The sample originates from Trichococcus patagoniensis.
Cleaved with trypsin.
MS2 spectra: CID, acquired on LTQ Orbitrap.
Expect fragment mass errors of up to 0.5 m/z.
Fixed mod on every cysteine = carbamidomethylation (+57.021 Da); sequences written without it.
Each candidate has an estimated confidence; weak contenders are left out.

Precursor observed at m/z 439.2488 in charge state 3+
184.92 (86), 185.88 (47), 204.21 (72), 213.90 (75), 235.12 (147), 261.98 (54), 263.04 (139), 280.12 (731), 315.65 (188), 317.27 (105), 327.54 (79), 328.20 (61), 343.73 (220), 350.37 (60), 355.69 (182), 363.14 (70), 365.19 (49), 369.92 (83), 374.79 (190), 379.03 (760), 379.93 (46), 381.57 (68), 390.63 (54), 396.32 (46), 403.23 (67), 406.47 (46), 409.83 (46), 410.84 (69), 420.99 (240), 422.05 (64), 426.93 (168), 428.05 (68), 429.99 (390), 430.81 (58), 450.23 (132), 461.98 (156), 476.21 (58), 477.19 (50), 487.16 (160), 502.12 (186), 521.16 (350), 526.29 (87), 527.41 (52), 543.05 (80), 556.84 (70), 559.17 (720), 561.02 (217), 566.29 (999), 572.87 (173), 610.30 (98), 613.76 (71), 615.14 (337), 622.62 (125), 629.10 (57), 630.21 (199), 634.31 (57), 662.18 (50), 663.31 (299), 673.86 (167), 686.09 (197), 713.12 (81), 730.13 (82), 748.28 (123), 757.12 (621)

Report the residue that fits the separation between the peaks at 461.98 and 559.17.
Gap: 97.19 | Match: proline (P) | Residue mass: 97.05

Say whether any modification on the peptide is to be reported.
No.

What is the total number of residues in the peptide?
A total of 12 residues.

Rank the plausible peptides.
{"ALKFPEAPVSEK": "99%"}

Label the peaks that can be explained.
m/z 184.92: b2+
m/z 280.12: y5++
m/z 315.65: y6++
m/z 343.73: b6++
m/z 363.14: y3+
m/z 379.03: b7++
m/z 461.98: y4+
m/z 502.12: y9++
m/z 521.16: b10++
m/z 559.17: y5+
m/z 566.29: y10++
m/z 622.62: y11++
m/z 630.21: y6+
m/z 686.09: b6+
m/z 757.12: b7+

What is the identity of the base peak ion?
The ion observed at m/z 566.29 is y10++. It represents the last 10 residues (KFPEAPVSEK), charge 2+.

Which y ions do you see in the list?
y3, y4, y5, y6, y9, y10 and y11.

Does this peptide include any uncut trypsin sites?
1 in total, after K3.

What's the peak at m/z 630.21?
mz=630.21; ion=y6+; description=the last 6 residues (APVSEK), charge 1+